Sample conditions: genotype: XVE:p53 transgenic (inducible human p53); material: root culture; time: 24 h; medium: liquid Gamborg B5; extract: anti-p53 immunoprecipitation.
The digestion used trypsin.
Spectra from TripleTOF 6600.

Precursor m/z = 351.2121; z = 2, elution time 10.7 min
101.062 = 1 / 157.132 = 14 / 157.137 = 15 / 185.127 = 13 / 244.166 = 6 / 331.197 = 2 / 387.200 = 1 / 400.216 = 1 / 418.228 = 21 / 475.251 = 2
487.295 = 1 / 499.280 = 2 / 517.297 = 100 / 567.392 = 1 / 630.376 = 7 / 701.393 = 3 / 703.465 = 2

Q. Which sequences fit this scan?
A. {"ALVSSPK": "confident, 99%"}

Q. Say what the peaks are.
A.
157.132,a2
185.127,b2
244.166,y2
331.197,y3
400.216,y4-H2O
418.228,y4
499.280,y5-H2O
517.297,y5
630.376,y6